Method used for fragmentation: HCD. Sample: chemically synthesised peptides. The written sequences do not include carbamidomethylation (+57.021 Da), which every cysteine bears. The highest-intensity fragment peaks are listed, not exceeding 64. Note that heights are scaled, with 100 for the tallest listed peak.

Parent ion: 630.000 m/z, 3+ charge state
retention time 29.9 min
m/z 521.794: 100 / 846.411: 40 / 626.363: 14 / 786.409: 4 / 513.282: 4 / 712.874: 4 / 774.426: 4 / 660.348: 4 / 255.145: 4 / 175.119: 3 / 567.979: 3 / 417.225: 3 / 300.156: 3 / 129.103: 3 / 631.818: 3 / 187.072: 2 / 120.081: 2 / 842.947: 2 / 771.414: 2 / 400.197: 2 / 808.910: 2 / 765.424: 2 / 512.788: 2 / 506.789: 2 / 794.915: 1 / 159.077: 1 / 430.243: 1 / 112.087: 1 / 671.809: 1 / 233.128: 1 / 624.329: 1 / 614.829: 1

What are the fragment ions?
m/z 175.119: y1 +R
m/z 430.243: y4 +ASP
m/z 626.363: y6 +PV
m/z 521.794: y9++ +PYR
m/z 614.829: y11++ +AD
m/z 794.915: y14++ +FGR
m/z 567.979: y15+++ +L
m/z 187.072: b2 +GE
m/z 300.156: b3 +L
m/z 660.348: b6 +FGR
m/z 846.411: b8 +AD
m/z 631.818: b11++ +PYR
m/z 808.910: b15++
m/z 255.145: y2-NH3
m/z 512.788: y9-H2O++
m/z 513.282: y9-NH3++
m/z 712.874: y13-NH3++
m/z 786.409: y14-NH3++
m/z 842.947: y15-NH3++
m/z 159.077: a2
m/z 624.329: precursor-NH3+++
m/z 400.197: internal-GRAD
m/z 417.225: internal-PYR
m/z 112.087: R-NH3 immonium
m/z 120.081: F immonium

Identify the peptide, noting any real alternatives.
{"GELFGRADPYRPVASPR": "high, 99%"}